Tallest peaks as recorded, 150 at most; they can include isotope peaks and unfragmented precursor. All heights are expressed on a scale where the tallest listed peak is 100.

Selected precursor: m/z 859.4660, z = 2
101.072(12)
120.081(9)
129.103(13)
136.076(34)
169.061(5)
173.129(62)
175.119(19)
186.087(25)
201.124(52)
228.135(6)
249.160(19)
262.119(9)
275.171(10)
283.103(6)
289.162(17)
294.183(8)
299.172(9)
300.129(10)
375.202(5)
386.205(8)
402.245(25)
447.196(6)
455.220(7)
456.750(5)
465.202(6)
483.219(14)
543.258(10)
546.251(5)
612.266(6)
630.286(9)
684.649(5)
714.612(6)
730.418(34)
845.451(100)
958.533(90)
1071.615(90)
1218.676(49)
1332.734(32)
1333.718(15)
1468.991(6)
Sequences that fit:
1. SLGQNFLIDTNILNR 0.99
Modifications: none | Formula: C75H124N22O24 | Calculated monoisotopic mass: 1716.9159 Da | Mass error: +0.9 ppm | From protein: Ribosomal RNA small subunit methyltransferase A (rsmA, P37468) | Location: 25-39 | Organism: Bacillus subtilis | Observed mass: 1716.917 Da
Peak annotations:
ion	m/z
y7	845.451
y9	1071.615
y8	958.533
a2	173.129
b2	201.124
y10	1218.676
y6	730.418
y11	1332.734
int(GQ)	186.087
y3	402.245
y1	175.119
y2	289.162
b5-NH3	483.219
immonium Q	101.072
int(GQN)	300.129
int(LGQ)	299.172
b6-NH3	630.286
int(NF)	262.119
immonium F	120.081
b4	386.205
int(GQNF)	447.196
int(NI)	228.135
int(NFL)	375.202

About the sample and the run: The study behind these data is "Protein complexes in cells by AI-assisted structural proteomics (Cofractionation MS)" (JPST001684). The sample was sourced from Bacillus subtilis subsp. subtilis str. 168. Digestion was done with trypsin. Data acquired on Q Exactive.